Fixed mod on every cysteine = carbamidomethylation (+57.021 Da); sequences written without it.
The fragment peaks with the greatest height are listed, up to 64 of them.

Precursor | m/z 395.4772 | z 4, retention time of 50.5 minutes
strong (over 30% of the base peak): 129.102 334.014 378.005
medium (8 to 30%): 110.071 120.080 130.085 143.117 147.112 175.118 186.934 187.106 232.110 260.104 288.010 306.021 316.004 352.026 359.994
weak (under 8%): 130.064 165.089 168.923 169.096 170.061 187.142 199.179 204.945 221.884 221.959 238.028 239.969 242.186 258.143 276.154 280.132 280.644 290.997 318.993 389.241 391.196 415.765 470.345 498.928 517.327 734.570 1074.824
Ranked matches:
1) VCVFKDVTIKIEK (confident, 99%)
Modified residues: only the fixed ones
Monoisotopic mass: 1577.8851 Da
Precursor error: -3.4 ppm
Bond coverage: 6 of 12
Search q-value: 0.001
From protein: ABC transporter, ATP-binding protein NrtD (NITMOv2_1273, A0A0K2G9Q5)
Measured neutral mass: 1577.880 Da
Peak annotations:
| m/z | ion |
|---|---|
| 129.10 | y1-H2O |
| 232.11 | a2 |
| 120.08 | immonium F |
| 147.11 | y1 |
| 130.09 | y1-NH3 |
| 260.10 | b2 |
| 389.24 | y3 |
| 517.33 | y4 |
| 276.15 | y2 |
| 258.14 | y2-H2O |
| 415.77 | y7^2 |

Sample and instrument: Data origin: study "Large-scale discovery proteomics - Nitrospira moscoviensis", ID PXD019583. The sample derives from Nitrospira moscoviensis. Conditions of this sample: run type: fraction series; strain: M-1; genome: NZ_CP011801.1; material: cells; medium: NOB mineral salts medium with nitrite; setting: membrane bioreactor, steady state; extract: soluble protein fraction, high pH reversed-phase fractionated; fraction: high pH fraction 6. The protease used was trypsin. Acquisition was done on Q Exactive.